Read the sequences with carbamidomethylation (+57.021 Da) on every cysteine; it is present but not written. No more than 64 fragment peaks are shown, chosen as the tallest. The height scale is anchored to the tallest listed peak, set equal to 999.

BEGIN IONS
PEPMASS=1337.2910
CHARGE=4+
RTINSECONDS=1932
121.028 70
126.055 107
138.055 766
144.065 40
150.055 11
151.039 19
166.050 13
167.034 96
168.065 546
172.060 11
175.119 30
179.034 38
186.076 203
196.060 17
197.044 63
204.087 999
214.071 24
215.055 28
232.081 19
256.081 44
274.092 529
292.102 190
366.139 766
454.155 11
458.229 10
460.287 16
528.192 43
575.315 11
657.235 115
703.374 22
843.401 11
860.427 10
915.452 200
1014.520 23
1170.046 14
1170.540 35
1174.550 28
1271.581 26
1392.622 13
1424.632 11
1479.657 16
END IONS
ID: GLTFQQNASSMCVPDQDTAIR carrying about 3007 Da of N-glycan of unsettled composition 0.90
Measured neutral mass: 5345.135 Da
Peak labels: 175.119 y1, 460.287 y4, 575.315 y5, 703.374 y6, 915.452 y8, 458.229 y8 2+, 1014.520 y9, 1174.550 y10, 1392.622 y12, 1479.657 y13, 860.427 b8, 1424.632 b13, 843.401 b8-NH3, 138.055 HexNAc fragment oxonium, 144.065 HexNAc fragment oxonium, 168.065 HexNAc-2H2O oxonium, 186.076 HexNAc-H2O oxonium, 204.087 HexNAc oxonium, 274.092 NeuAc-H2O oxonium, 292.102 NeuAc oxonium, 366.139 HexHexNAc oxonium, 528.192 Hex2HexNAc oxonium, 657.235 HexHexNAcNeuAc oxonium, 1170.046 Y0 2+, 1271.581 Y1 2+, 1170.540 Y0 2+ isotope

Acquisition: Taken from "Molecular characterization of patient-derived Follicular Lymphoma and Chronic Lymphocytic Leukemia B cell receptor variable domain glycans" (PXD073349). Material from Homo sapiens was analysed. The sample: material: B cell receptor immunoglobulin (gel band); isotype: IgM. Cleaved with trypsin. MS instrument: Orbitrap Exploris 480.